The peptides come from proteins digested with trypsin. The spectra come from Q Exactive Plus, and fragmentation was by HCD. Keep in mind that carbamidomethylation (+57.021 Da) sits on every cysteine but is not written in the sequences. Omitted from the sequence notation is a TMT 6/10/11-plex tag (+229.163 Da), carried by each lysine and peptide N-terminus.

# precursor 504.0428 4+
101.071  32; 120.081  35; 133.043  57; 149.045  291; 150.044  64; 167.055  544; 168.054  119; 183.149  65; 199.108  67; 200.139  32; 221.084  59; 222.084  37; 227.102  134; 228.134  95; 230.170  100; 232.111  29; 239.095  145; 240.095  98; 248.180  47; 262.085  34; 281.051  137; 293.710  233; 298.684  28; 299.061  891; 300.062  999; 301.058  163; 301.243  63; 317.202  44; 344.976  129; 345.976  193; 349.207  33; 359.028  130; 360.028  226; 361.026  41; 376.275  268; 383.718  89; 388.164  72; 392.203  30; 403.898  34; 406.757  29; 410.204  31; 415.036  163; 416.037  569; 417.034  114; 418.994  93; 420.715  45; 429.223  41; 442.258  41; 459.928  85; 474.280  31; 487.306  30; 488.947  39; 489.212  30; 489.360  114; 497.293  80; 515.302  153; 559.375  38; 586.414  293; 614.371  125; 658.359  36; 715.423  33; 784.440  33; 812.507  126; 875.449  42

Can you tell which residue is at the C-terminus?
Lysine (K)

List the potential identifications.
SPTVTCVQVPEPLK
Confidence: 99%

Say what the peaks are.
immonium Q = 101.07, immonium C(cam) = 133.04, cleaved tag = 230.17, y3++ = 293.71, b1+ = 317.20, y1+ = 376.28, y5++ = 406.76, a3+ = 487.31, y2+ = 489.36, b3-H2O+ = 497.29, b3+ = 515.30, y3+ = 586.41, b4+ = 614.37, b5+ = 715.42, y5+ = 812.51, b6+ = 875.45

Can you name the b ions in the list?
b1, b3, b4, b5 and b6.